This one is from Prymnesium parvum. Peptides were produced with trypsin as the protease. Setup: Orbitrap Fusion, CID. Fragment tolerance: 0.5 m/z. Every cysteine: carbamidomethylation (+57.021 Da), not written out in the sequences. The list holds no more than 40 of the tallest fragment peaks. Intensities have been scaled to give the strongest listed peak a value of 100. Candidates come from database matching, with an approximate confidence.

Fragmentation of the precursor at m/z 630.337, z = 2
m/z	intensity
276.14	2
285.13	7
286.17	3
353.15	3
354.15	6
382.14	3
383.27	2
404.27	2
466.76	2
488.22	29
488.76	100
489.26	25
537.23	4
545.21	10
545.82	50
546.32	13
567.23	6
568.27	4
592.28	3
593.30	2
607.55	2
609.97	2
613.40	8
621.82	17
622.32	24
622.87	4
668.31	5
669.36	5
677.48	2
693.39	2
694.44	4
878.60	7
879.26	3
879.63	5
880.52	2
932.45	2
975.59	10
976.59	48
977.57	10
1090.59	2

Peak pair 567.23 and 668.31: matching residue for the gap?
gap=101.08; residue=threonine (T); residue mass=101.05

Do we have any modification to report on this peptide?
No, none.

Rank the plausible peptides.
GLNPPITYQTR
P(correct): 0.99

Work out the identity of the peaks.
276.14 -> y2; 285.13 -> b3; 354.15 -> a4; 382.14 -> b4; 404.27 -> y3; 488.76 -> y8²⁺; 545.21 -> y9²⁺; 567.23 -> y4; 592.28 -> b6; 622.32 -> precursor-NH3²⁺; 668.31 -> y5; 693.39 -> b7; 878.60 -> y7; 975.59 -> y8